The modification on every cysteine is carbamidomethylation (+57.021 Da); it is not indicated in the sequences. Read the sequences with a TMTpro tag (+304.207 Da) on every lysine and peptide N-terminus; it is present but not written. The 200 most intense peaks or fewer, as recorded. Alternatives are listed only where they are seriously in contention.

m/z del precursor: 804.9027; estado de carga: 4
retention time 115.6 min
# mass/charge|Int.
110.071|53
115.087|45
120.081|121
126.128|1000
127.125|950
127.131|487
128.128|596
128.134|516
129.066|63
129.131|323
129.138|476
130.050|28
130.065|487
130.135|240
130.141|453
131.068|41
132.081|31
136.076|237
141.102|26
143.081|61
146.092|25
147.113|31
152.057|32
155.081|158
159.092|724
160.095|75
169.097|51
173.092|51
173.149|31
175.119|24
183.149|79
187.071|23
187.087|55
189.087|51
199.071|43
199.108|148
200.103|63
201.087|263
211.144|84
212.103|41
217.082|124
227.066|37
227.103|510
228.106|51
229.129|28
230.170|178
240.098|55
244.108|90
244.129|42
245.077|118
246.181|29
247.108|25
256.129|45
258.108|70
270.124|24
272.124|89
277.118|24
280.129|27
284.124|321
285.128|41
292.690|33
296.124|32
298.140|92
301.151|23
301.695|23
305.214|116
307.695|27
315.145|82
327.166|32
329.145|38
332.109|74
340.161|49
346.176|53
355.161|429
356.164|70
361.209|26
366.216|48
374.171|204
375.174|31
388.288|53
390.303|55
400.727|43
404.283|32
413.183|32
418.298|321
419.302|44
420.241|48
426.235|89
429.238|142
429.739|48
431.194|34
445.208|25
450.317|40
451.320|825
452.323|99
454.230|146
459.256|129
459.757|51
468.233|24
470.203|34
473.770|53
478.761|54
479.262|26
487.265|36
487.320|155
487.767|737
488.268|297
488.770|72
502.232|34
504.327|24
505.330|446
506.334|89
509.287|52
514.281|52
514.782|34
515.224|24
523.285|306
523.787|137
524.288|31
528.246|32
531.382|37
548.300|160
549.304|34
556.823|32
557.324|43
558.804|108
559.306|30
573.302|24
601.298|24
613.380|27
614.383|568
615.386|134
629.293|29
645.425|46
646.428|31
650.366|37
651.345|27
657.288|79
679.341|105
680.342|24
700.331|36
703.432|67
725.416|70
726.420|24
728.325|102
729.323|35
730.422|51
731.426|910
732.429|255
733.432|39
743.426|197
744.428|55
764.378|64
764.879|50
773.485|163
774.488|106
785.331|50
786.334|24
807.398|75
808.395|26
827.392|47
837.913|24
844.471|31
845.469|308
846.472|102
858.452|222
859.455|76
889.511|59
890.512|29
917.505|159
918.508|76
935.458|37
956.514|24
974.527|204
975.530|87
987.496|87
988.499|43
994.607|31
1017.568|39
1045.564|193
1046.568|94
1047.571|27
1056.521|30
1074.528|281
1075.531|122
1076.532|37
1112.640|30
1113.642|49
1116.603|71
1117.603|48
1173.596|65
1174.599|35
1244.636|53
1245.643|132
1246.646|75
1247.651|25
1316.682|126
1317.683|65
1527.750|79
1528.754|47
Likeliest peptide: LSPEWGAAEAPEFPGEAVSEDEYK (firm)
Formula: C133[13C]14H216N28[15N]4O48
Monoisotopic mass: 3215.5796 Da
Bonds covered: 19 of 23
Precursor neutral mass: 3215.582 Da
Labelled peaks:
reporter: 126.128
reporter: 127.125
b4: 731.426
y1: 451.320
imm. W: 159.092
reporter: 128.128
y2: 614.383
reporter: 128.134
internal PE: 227.103
reporter: 127.131
reporter: 129.138
reporter: 130.141
b2: 505.330
internal PGEA: 355.161
reporter: 129.131
internal PGE: 284.124
b1: 418.298
y6: 1074.528
internal AE: 201.087
b4 iso1: 732.429
reporter: 130.135
imm. Y: 136.076
y4: 858.452
b6: 974.527
internal PEF: 374.171
y3: 743.426
b7: 1045.564
b5: 917.505
internal PG: 155.081
b2-H2O: 487.320
internal PE-CO: 199.108
internal PGEAV: 454.230
y2 iso1: 615.386
b9: 1245.643
b10: 1316.682
internal SE: 217.082
y6 iso1: 1075.531
imm. F: 120.081
internal ED: 245.077
cleaved tag: 305.214
y1 iso1: 452.323
b7 iso1: 1046.568
internal EAP: 298.140
internal WG: 244.108
internal AAE: 272.124
b2 iso1: 506.334
b6 iso1: 975.530
y5: 987.496
internal WGA: 315.145
internal PEFPGE: 657.288
y11: 1527.750
y4 iso1: 859.455
b5 iso1: 918.508
b9 iso1: 1246.646
imm. W iso1: 160.095
internal SED: 332.109
b8: 1116.603
y3-H2O: 725.416
internal PEF-H2O: 356.164
internal GEA: 258.108
a4: 703.432
y7: 1173.596
b10 iso1: 1317.683
y11(2+): 764.378
internal GAA: 200.103
internal GA: 129.066
internal AA: 143.081
a5: 889.511
internal GEA-H2O: 240.098
y3 iso1: 744.428
a1: 390.303
y8: 1244.636
internal AP: 169.097
internal PE iso1: 228.106
internal SE-CO: 189.087
internal AE-CO: 173.092
y11(2+) iso1: 764.879
b8 iso1: 1117.603
y11 iso1: 1528.754
internal AA-CO: 115.087
b1 iso1: 419.302
y5 iso1: 988.499
internal SE-H2O: 199.071
internal PGE iso1: 285.128
a7: 1017.568
b4 iso2: 733.432
internal GAAE: 329.145
y6 iso2: 1076.532
internal ED-H2O: 227.066
y7 iso1: 1174.599
internal EFPG: 431.194
internal PEWG: 470.203
internal PEW: 413.183
internal PEFPG: 528.246
internal PEF iso1: 375.174
y6-H2O: 1056.521
a5 iso1: 890.512
internal EAP-H2O: 280.129
y2(2+): 307.695
b7 iso2: 1047.571
internal AP-CO: 141.102
internal APEF: 445.208
b9 iso2: 1247.651
internal EF: 277.118
y12(2+): 837.913
b6-H2O: 956.514
y3-H2O iso1: 726.420
internal GE: 187.071

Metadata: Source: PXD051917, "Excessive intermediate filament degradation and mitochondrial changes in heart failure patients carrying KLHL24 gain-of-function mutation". The sample comes from Homo sapiens. Proteolysis: trypsin. Data were collected with HCD fragmentation on Orbitrap Exploris 480.